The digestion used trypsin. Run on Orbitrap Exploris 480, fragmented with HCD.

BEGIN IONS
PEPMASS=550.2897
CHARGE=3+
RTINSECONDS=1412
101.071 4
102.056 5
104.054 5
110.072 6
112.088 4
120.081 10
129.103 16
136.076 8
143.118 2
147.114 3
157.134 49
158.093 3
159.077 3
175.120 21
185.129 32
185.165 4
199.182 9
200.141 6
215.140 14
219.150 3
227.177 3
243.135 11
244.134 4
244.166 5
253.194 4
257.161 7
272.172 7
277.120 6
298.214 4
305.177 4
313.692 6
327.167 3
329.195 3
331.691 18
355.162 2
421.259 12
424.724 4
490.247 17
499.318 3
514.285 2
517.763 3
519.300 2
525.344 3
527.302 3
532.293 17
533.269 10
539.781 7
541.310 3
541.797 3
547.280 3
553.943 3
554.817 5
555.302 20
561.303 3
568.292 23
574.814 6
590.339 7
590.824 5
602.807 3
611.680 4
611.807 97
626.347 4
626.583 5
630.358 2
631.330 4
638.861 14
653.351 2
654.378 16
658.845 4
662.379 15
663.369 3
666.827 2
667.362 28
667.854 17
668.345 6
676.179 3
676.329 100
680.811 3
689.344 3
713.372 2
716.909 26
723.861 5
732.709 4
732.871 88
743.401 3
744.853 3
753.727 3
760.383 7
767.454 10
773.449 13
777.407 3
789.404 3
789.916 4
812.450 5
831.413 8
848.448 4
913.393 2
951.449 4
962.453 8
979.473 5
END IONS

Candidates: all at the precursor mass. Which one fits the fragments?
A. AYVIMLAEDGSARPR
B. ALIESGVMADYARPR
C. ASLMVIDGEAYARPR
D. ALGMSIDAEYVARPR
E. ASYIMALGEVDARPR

Option B: ALIESGVMADYARPR.

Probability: 0.99
Identified fragments:
102.056 → imm(E)
104.054 → imm(M)
112.088 → imm(R-17)
136.076 → imm(Y)
157.134 → a2
158.093 → y1-17
175.120 → y1
185.129 → b2
199.182 → int(LI-28)
215.140 → int(IE-28)
227.177 → int(LI)
243.135 → int(IE)
272.172 → y2
298.214 → b3
331.691 → y5^2
424.724 → y7^2
490.247 → y8^2
499.318 → y4
514.285 → b5
539.781 → y9^2
568.292 → y10^2
602.807 → y11-18^2
611.807 → y11^2
662.379 → y5
676.329 → y12^2
689.344 → b13^2
723.861 → y13-18^2
732.871 → y13^2
760.383 → y6-17
777.407 → y6
789.404 → y14^2
831.413 → y7-17
848.448 → y7
962.453 → y8-17
979.473 → y8